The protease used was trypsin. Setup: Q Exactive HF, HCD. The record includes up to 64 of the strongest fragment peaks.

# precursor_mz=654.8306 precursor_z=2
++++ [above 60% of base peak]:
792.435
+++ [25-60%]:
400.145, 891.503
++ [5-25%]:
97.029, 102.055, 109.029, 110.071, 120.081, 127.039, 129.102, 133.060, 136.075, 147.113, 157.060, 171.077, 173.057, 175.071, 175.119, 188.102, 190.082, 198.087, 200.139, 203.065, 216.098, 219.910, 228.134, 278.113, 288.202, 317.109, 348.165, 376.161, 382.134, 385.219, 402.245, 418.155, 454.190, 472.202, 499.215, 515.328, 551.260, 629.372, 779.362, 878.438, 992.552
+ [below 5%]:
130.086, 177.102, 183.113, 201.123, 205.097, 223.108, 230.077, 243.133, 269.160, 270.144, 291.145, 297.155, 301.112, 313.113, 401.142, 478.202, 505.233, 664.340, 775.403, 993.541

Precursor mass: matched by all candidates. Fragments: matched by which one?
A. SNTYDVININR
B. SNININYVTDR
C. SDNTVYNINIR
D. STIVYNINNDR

C, that is, SDNTVYNINIR.

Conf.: confident, 99%
Fragment annotation:
136.075: imm. Y
175.071: a2+
175.119: y1+
183.113: TV-H2O internal
188.102: NT-CO internal
198.087: NT-H2O internal
200.139: NI-CO internal
201.123: TV internal
203.065: b2+
216.098: NT internal
228.134: NI internal
230.077: DN internal
278.113: YN internal
288.202: y2+
317.109: b3+
385.219: y3-NH3+
400.145: b4-H2O+
402.245: y3+
418.155: b4+
499.215: b5-H2O+
515.328: y4+
629.372: y5+
775.403: y6-NH3+
792.435: y6+
891.503: y7+
992.552: y8+